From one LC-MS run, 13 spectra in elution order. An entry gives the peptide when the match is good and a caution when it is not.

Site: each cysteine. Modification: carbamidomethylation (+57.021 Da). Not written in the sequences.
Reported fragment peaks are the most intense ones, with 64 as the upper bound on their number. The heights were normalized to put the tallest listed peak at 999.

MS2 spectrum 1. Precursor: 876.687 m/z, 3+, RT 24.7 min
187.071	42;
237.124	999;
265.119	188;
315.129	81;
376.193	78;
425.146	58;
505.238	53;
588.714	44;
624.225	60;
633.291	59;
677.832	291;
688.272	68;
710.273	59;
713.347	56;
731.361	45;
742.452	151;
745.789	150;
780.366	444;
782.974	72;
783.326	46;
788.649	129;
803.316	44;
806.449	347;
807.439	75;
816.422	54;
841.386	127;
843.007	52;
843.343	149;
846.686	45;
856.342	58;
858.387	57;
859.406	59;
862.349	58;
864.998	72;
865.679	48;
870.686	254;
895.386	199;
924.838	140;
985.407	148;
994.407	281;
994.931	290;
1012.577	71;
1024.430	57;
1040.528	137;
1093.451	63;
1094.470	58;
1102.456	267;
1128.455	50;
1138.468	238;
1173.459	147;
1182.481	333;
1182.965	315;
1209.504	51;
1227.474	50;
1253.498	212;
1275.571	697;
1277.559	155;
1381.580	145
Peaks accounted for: 237.124 a2; 780.366 y6; 1182.481 y19^2; 994.407 y16^2; 1102.456 y18^2; 870.686 parent-H2O^3; 1138.468 y9; 1253.498 y10; 895.386 y7; 265.119 b2; 745.789 b12^2; 843.343 y20^3 M+1; 985.407 y16-H2O^2; 1173.459 y19-H2O^2; 1381.580 y11; 924.838 b15^2; 788.649 y19^3; 376.193 y3; 688.272 b11^2; 1093.451 y18-H2O^2; 624.225 b10^2; 633.291 y5; 1094.470 b9; 425.146 b3; 1024.430 y8; 505.238 y4; 843.007 y20^3; 1227.474 b20^2
Best match: TYCSEPEKVDKDNEDFQESNR with a calcium ion in place of two protons (+37.947 Da) (unlocalised) (confidence 90%)

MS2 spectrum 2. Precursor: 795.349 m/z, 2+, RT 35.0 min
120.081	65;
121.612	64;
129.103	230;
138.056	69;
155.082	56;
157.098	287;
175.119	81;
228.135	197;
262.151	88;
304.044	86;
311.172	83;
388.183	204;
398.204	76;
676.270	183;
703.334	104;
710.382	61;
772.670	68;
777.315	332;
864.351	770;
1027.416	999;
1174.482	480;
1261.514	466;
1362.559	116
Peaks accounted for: 1027.416 y9; 864.351 y8; 1174.482 y10; 1261.514 y11; 777.315 y7; 157.098 b2; 129.103 a2; 388.183 y4; 228.135 b3; 676.270 y6; 1362.559 y12; 311.172 b4-H2O; 398.204 b5-H2O; 120.081 immonium F
Best match: VGATSFYSTCQSN[Ammonia-loss]GK (confidence 70%)

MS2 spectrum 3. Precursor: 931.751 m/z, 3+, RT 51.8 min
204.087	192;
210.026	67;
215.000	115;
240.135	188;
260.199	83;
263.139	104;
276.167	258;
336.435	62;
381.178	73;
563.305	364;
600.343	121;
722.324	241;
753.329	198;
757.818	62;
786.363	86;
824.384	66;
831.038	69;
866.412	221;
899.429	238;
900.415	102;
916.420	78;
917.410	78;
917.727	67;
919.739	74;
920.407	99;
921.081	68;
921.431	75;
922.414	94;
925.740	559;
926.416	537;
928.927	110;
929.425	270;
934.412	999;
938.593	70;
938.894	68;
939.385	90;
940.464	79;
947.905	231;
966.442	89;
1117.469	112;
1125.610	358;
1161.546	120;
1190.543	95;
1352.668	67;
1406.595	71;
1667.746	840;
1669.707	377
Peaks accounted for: 934.412 y8; 925.740 parent-H2O^3; 276.167 y2; 722.324 y6; 947.905 y17^2; 1161.546 y10; 1117.469 y20-H2O^2; 263.139 b5-NH3^2; 939.385 y17-NH3^2; 786.363 b7; 381.178 internal-PPAD; 938.894 y17-H2O^2; 757.818 y13^2
Best match: EGVQKEDIPPADLSDQVPDTESETR with a calcium ion in place of two protons (+37.947 Da) (unlocalised) (confidence 40%)

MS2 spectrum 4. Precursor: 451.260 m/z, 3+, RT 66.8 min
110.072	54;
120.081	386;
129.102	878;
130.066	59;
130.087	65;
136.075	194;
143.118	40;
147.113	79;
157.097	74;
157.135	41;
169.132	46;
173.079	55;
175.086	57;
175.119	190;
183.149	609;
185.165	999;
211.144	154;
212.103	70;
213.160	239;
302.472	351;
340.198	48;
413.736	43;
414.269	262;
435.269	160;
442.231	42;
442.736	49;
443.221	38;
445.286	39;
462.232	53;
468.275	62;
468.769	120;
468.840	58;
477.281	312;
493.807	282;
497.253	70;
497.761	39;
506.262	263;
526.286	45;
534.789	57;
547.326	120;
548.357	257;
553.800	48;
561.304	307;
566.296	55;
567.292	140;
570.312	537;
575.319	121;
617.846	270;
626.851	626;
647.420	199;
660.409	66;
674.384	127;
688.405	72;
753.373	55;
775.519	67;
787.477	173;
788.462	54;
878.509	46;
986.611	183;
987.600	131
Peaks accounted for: none made
Best match: no reliable match

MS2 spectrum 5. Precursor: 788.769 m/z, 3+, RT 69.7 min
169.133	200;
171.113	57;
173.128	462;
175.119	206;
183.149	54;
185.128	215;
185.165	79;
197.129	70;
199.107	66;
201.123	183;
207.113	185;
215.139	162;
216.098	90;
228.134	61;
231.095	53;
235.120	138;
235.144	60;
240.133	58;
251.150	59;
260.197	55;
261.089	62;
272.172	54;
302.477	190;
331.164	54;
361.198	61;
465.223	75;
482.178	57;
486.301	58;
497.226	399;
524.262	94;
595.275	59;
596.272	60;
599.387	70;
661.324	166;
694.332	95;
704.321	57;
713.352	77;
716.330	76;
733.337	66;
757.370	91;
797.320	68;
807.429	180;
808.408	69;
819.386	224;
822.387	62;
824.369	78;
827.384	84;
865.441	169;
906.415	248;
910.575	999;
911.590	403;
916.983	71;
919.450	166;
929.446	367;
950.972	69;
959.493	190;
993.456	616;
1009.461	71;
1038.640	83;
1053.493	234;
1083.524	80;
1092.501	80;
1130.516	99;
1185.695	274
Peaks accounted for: 910.575 y8; 1185.695 y10; 185.128 b2; 175.119 y1; 1038.640 y9; 599.387 y5; 235.144 y4-NH3^2; 486.301 y4; 272.172 y2
Best match: AIMEKLEM[Oxidation]SKFQPTLLTLPR as its M+2 isotope (confidence 55%); AIM[Oxidation]EKLEMSKFQPTLLTLPR as its M+2 isotope (confidence 35%)
Positional isomers that this scan does not fully resolve.

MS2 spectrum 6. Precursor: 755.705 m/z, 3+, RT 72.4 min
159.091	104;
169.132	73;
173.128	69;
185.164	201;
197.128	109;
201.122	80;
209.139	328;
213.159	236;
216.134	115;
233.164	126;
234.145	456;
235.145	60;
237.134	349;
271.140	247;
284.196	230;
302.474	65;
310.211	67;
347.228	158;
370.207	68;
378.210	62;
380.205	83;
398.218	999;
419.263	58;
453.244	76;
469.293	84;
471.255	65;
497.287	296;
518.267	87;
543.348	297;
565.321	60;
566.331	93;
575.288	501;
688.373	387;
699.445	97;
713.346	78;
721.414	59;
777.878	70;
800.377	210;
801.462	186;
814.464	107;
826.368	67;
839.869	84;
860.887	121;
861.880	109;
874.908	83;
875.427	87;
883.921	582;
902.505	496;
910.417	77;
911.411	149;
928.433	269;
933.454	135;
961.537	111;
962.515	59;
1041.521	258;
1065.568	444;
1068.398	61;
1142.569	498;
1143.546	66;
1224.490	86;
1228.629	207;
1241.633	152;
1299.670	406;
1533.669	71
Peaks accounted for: 398.218 b3; 234.145 y2; 543.348 y5; 497.287 b4; 347.228 y3; 233.164 a2; 216.134 y2-H2O; 961.537 y9; 861.880 b15^2; 814.464 y8; 699.445 y7; 469.293 a4; 380.205 b3-H2O; 910.417 b16^2; 310.211 internal-PVI
Best match: FLHVPDTFEGHFDGVPVISK + an aluminium ion in place of three protons (+23.958 Da) (site open) (confidence 40%)

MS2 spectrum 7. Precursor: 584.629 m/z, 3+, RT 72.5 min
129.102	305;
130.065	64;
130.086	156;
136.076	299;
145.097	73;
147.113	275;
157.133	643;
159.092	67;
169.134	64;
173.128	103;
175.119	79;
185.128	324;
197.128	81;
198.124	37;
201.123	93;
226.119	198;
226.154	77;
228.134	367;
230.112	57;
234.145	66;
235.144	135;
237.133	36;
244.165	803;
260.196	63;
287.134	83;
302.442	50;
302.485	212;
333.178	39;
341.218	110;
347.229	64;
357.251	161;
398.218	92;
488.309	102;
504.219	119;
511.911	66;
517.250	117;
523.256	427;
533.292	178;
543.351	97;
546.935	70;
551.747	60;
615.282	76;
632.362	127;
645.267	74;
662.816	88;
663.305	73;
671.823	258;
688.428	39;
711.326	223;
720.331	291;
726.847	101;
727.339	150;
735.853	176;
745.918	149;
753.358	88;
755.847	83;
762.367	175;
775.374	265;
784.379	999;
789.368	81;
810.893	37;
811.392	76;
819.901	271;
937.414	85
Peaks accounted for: 784.379 y14^2; 157.133 a2; 523.256 y14^3; 185.128 b2; 129.102 y1-H2O; 147.113 y1; 819.901 y15^2; 775.374 y14-H2O^2; 671.823 y12^2; 226.119 internal-PQ; 533.292 y5; 735.853 y13^2; 130.086 y1-NH3; 727.339 y13-NH3^2; 632.362 y6; 173.128 internal-LS-CO; 726.847 y13-H2O^2; 201.123 internal-LS; 662.816 y12-H2O^2; 811.392 y15-NH3^2; 615.282 y11^2; 663.305 y12-NH3^2; 546.935 y15^3; 333.178 y3; 810.893 y15-H2O^2; 198.124 internal-PQ-CO
Best match: IAPQLSTEELVSLGEK with a calcium ion in place of two protons (+37.947 Da) (unlocalised) (confidence 90%)

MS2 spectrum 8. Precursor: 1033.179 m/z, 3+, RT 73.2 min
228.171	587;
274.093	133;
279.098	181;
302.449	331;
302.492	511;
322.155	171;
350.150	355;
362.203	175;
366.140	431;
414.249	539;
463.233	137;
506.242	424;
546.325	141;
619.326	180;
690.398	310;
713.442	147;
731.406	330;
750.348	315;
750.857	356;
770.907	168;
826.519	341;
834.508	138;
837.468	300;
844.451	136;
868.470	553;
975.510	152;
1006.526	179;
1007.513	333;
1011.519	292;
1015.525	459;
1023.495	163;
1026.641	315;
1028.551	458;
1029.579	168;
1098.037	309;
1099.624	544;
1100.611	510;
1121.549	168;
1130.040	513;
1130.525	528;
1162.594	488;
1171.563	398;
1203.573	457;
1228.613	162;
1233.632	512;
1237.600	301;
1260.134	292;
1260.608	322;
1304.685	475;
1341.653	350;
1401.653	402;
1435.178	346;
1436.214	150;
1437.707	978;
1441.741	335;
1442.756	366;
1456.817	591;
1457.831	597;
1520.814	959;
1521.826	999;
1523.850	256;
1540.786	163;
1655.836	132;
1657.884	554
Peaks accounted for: 228.171 b2; 868.470 y8; 414.249 b3; 1130.040 y21^2; 1233.632 y11; 1162.594 y10; 1304.685 y12; 1015.525 y9; 1203.573 y22^2; 1442.756 y13 M+1; 1341.653 b11; 1441.741 y13; 731.406 y7; 690.398 b5; 1098.037 y21-CH4SO^2; 837.468 b6; 1260.134 y23^2; 362.203 y3; 770.907 y14^2; 1540.786 y14; 1023.495 b8-H2O; 546.325 y5; 463.233 internal-WYL; 1655.836 y15
Best match: VKWYLFGM[Oxidation]GNEVDVHAAFFHGQALTNK as its M+2 isotope (confidence 98%)
Share of listed intensity explained: 36%

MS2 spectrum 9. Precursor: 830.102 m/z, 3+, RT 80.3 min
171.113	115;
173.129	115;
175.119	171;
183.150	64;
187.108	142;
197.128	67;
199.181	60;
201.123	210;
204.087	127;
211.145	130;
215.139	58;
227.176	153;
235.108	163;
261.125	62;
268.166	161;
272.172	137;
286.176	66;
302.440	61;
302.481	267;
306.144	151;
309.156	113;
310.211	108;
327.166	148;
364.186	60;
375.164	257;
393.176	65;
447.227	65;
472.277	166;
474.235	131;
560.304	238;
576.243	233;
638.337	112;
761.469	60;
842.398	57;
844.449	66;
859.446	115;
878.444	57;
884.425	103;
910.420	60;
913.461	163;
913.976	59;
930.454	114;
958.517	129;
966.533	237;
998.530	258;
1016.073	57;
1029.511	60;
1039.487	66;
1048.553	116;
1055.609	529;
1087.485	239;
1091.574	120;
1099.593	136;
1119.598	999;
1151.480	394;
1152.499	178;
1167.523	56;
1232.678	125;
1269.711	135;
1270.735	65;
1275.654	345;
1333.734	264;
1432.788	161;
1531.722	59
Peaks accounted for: 1119.598 y9; 1333.734 y11; 998.530 y17^2; 375.164 b4-H2O; 560.304 y9^2; 966.533 y17-CH4SO^2; 1432.788 y12; 306.144 b3; 474.235 b5-H2O; 1232.678 y10; 1091.574 y19^2; 393.176 b4; 761.469 y6; 364.186 internal-TYV
Best match: SAFSVGLETYVTIPNM[Oxidation]PIRFTK as its M+1 isotope (confidence 85%)
Share of listed intensity explained: 32%

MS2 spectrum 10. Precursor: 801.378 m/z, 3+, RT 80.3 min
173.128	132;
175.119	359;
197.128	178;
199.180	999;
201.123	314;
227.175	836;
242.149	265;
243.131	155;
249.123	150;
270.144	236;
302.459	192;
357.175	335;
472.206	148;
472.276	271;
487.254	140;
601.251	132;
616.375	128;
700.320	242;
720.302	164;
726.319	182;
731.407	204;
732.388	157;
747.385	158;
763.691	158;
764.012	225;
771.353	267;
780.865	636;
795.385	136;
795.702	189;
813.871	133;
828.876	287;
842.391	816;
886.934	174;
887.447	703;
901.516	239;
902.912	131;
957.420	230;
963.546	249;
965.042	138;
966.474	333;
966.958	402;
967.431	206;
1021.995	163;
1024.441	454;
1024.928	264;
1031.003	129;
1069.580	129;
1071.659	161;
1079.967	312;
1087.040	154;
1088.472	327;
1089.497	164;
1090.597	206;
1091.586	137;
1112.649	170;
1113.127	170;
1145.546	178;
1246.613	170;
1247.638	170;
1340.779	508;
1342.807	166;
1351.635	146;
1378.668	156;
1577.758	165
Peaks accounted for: 199.180 a2; 227.175 b2; 842.391 y7; 1024.441 y18^2; 175.119 y1; 357.175 internal-DAAV; 1088.472 y19^2; 1079.967 y19-NH3^2; 771.353 y6; 242.149 internal-AAV; 700.320 y5; 957.420 y8; 795.702 parent-NH3^3; 472.206 y3; 1351.635 y12; 795.385 parent-H2O^3; 601.251 y4
Best match: LLQDEFPGIPSPLDAAVECHR with a potassium ion in place of a proton (+37.956 Da); the site is not settled (confidence 90%)

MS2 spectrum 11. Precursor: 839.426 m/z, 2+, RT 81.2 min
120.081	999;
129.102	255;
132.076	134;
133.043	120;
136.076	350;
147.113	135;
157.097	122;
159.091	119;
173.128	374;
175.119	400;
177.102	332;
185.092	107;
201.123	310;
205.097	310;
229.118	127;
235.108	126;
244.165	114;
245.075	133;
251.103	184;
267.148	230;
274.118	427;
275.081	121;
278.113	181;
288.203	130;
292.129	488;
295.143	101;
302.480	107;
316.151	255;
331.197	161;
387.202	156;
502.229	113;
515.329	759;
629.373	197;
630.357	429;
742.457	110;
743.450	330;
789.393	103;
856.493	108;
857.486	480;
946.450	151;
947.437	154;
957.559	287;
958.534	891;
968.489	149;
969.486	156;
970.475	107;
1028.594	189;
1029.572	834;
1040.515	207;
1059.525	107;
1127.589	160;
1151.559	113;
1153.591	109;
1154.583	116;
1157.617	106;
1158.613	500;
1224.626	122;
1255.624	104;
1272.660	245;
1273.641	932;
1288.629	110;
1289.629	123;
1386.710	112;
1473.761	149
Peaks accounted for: 120.081 immonium F; 1273.641 y12; 958.534 y9; 1029.572 y10; 515.329 y5; 1158.613 y11; 292.129 b3; 857.486 y8; 630.357 y6; 274.118 b3-H2O; 175.119 y1; 173.128 internal-SL-CO; 177.102 a2; 743.450 y7; 201.123 internal-SL; 205.097 b2; 316.151 internal-SLD; 387.202 b4-H2O; 1473.761 y14; 245.075 internal-DE; 288.203 y2; 229.118 internal-LD; 235.108 internal-FS; 502.229 b5-H2O; 1386.710 y13; 1255.624 y12-H2O
Best match: GFSLDEATNLN[Deamidated]GGLLR (confidence 95%); GFSLDEATN[Deamidated]LNGGLLR (confidence 5%)
Positional isomers that this scan does not fully resolve.
Share of listed intensity explained: 64%

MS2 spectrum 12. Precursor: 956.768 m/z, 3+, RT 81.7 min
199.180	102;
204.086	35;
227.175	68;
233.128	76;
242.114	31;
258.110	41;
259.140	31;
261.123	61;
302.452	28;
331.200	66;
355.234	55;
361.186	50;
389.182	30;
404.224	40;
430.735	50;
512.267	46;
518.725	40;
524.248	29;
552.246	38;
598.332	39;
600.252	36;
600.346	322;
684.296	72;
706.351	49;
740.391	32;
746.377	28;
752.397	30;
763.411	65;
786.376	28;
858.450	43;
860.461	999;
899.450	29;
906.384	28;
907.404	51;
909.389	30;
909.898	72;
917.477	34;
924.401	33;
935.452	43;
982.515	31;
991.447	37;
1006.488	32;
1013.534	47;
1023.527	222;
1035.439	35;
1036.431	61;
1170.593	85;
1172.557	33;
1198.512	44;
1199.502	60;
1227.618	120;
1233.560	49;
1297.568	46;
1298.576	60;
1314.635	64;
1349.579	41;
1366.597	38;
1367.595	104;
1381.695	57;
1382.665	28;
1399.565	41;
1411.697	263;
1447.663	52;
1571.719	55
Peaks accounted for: 860.461 y7; 600.346 y5; 1411.697 y12; 1023.527 y8; 1227.618 y10; 199.180 a2; 1170.593 y9; 233.128 internal-YP-CO; 227.175 b2; 763.411 y6; 1314.635 y11; 261.123 internal-YP; 1298.576 b11 M+1; 355.234 b3; 1571.719 y13; 430.735 y7^2; 706.351 y12^2; 512.267 y8^2; 1297.568 b11; 258.110 internal-QE; 404.224 y3; 552.246 internal-PSGFY; 1035.439 b9; 1006.488 y8-NH3; 740.391 b7; 259.140 y2-NH3; 242.114 internal-PSG; 389.182 internal-PSGF; 746.377 y6-NH3; 786.376 y13^2
Best match: LLQEGQALEYVCPSGFYPYPVQTR and an iron(III) ion in place of three protons (+52.911 Da), position not fixed by the fragments (confidence 90%)

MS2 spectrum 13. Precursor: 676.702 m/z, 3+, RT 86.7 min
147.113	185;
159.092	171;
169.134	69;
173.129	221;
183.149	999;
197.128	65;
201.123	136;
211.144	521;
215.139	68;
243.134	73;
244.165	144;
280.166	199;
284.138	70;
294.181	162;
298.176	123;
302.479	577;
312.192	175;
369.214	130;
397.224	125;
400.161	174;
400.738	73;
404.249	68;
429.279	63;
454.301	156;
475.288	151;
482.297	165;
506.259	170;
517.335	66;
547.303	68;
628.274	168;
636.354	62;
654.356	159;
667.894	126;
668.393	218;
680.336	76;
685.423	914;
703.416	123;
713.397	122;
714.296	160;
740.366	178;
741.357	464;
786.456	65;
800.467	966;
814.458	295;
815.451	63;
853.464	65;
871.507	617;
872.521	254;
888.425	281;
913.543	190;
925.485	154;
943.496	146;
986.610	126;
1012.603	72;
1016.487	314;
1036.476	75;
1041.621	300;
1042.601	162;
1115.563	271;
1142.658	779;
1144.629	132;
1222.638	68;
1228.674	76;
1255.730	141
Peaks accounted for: 800.467 y6; 741.357 b6; 1016.487 b8; 888.425 b7; 1115.563 b9; 913.543 y7; 147.113 y1; 400.161 b3; 159.092 immonium W; 628.274 b5; 397.224 internal-LPW; 703.416 y5; 400.738 y6^2; 404.249 y3; 517.335 y4
Best match: DFHIN[Deamidated]LFQVLPWLKEK (confidence 98%)
Share of listed intensity explained: 26%

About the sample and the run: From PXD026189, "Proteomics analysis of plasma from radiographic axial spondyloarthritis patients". The sample comes from Homo sapiens. The sample: material: depleted plasma; time: baseline; treatment: none (pre-treatment); clinical group: axial spondyloarthritis, non-responder. Protease: trypsin. What were the spectra measured on? Q Exactive HF.